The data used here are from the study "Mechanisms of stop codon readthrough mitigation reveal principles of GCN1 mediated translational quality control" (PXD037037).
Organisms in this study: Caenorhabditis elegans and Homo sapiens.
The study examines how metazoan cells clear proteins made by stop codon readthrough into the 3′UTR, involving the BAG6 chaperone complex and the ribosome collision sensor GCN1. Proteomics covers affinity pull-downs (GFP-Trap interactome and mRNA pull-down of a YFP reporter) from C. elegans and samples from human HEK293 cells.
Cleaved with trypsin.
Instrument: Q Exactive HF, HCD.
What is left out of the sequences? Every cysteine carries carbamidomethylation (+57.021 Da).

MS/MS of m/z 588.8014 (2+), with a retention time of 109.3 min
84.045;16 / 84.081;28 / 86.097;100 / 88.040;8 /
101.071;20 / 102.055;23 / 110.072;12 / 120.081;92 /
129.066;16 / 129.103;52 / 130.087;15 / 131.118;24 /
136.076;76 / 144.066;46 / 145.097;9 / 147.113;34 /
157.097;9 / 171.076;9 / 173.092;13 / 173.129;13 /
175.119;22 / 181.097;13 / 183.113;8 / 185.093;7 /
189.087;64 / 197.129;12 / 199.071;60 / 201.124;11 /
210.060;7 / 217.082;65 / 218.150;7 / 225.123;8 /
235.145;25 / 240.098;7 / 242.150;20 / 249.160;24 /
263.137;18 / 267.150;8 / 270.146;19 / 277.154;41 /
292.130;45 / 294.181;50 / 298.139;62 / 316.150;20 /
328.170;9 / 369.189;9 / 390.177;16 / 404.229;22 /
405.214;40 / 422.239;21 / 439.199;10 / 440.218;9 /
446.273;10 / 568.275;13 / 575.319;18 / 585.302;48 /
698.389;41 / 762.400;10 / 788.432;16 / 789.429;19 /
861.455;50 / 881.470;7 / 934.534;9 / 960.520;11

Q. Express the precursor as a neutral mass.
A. By the relation M = (m/z − 1.00728) × 2, M is 1175.588 Da.

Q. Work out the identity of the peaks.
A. 147.11: y1 +K; 294.18: y2 +F; 422.24: y3 +Q; 585.30: y4 +Y; 698.39: y5 +L; 861.46: y6 +Y; 960.52: y7 +V; 217.08: b2 +DT; 316.15: b3 +V; 129.10: y1-H2O; 130.09: y1-NH3; 277.15: y2-NH3; 404.23: y3-H2O; 405.21: y3-NH3; 568.28: y4-NH3; 199.07: b2-H2O; 298.14: b3-H2O; 88.04: a1; 189.09: a2; 173.13: internal TV-CO; 183.11: internal TV-H2O; 201.12: internal TV; 235.15: internal VY-CO; 263.14: internal VY; 292.13: internal YQ; 439.20: internal YQF; 440.22: internal YLY; 84.05: imm. Q-NH3; 84.08: imm. K-NH3; 86.10: imm. L/I; 101.07: imm. Q; 120.08: imm. F; 136.08: imm. Y

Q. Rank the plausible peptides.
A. DTVYLYQFK (0.99)

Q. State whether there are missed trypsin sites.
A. None present.

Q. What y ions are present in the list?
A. y1, y2, y3, y4, y5, y6 and y7.